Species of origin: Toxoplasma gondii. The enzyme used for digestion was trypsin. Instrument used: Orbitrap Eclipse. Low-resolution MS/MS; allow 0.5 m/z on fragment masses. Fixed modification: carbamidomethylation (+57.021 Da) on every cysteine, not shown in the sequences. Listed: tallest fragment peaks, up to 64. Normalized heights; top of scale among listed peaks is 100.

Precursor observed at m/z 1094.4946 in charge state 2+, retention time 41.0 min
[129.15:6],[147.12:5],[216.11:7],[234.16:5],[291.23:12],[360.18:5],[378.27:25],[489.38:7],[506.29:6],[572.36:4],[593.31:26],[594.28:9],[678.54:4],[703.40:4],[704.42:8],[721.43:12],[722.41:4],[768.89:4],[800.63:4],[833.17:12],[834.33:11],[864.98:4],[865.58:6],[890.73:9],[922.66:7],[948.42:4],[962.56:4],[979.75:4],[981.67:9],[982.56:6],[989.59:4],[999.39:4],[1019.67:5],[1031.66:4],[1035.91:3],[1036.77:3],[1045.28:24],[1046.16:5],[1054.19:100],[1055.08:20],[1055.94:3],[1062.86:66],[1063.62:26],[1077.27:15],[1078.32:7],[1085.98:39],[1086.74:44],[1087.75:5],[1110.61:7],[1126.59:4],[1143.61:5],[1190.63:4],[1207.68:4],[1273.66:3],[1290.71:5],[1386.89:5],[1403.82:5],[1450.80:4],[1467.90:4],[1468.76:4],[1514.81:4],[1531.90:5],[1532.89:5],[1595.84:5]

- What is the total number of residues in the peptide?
  It contains 19 residues.

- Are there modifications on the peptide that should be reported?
  Yes. Modification(s): oxidation on M6.

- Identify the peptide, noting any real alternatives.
  QTDDEM[+15.9949]RSVEFLQSQSGSK
Est. probability: 0.99

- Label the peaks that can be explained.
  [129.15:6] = y_1-H2O,[147.12:5] = y_1,[216.11:7] = y_2-H2O,[234.16:5] = y_2,[291.23:12] = y_3,[360.18:5] = y_4-H2O,[378.27:25] = y_4,[489.38:7] = y_5-NH3,[506.29:6] = y_5,[572.36:4] = b_5-NH3,[593.31:26] = y_6,[594.28:9] = y_6 isotope,[678.54:4] = unknown,[703.40:4] = y_7-H2O,[704.42:8] = y_7-NH3,[721.43:12] = y_7,[722.41:4] = y_7 isotope,[768.89:4] = unknown,[800.63:4] = y_14 2+,[833.17:12] = unknown,[834.33:11] = unknown,[864.98:4] = y_15 2+,[865.58:6] = unknown,[890.73:9] = unknown,[922.66:7] = y_16 2+,[948.42:4] = unknown,[962.56:4] = unknown,[979.75:4] = unknown,[981.67:9] = y_9,[982.56:6] = y_9 isotope,[989.59:4] = unknown,[999.39:4] = unknown,[1019.67:5] = unknown,[1031.66:4] = unknown,[1035.91:3] = unknown,[1036.77:3] = unknown,[1045.28:24] = unknown,[1046.16:5] = unknown,[1054.19:100] = unknown,[1055.08:20] = unknown,[1055.94:3] = unknown,[1062.86:66] = unknown,[1063.62:26] = unknown,[1077.27:15] = unknown,[1078.32:7] = unknown,[1085.98:39] = prec-H2O 2+,[1086.74:44] = unknown,[1087.75:5] = unknown,[1110.61:7] = y_10,[1126.59:4] = unknown,[1143.61:5] = unknown,[1190.63:4] = b_10-NH3,[1207.68:4] = b_10,[1273.66:3] = unknown,[1290.71:5] = unknown,[1386.89:5] = unknown,[1403.82:5] = unknown,[1450.80:4] = b_12-NH3,[1467.90:4] = unknown,[1468.76:4] = unknown,[1514.81:4] = unknown,[1531.90:5] = unknown,[1532.89:5] = unknown,[1595.84:5] = b_13